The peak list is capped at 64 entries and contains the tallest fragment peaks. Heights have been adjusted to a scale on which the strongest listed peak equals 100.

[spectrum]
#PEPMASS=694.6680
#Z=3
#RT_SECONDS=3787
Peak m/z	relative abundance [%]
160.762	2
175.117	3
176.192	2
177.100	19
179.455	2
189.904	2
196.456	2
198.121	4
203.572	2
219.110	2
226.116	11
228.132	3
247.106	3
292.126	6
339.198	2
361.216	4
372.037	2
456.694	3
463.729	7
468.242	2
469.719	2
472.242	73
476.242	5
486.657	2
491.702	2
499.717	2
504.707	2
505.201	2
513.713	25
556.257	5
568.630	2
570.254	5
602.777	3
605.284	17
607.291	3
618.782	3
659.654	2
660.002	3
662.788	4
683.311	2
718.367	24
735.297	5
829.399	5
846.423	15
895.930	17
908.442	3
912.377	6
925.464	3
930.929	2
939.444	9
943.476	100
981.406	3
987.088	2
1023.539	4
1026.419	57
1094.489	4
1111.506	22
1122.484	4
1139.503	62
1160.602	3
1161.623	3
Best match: [+57.0215]-FSGYREDNIPQLEDVSR
Chance of being right: 0.80
Other candidates: other (prob. 0.20)
Peak identities: 943.476 -> y8, 472.242 -> y8^2+, 1139.503 -> b9, 1026.419 -> b8, 513.713 -> b8^2+, 718.367 -> y6, 1111.506 -> a9, 177.100 -> a1, 895.930 -> y15^2+, 605.284 -> y5, 846.423 -> y7, 226.116 -> int. PQ, 939.444 -> y16^2+, 463.729 -> y8-NH3^2+, 912.377 -> b7, 292.126 -> b2, 829.399 -> y7-NH3, 570.254 -> b9^2+, 476.242 -> y4, 1122.484 -> b9-NH3, 361.216 -> y3, 198.121 -> int. PQ-CO, 175.117 -> y1, 456.694 -> b7^2+, 228.132 -> int. NI, 925.464 -> y8-H2O, 618.782 -> b10^2+, 339.198 -> int. IPQ, 930.929 -> y16-NH3^2+, 504.707 -> b8-H2O^2+, 505.201 -> b8-NH3^2+, 468.242 -> int. PQLE

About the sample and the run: The sample is from Homo sapiens. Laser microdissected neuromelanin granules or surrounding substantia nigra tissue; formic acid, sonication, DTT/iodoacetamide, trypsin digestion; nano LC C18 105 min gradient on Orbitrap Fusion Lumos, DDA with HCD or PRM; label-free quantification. The enzyme used for digestion was trypsin. Measured on Orbitrap Fusion Lumos (HCD).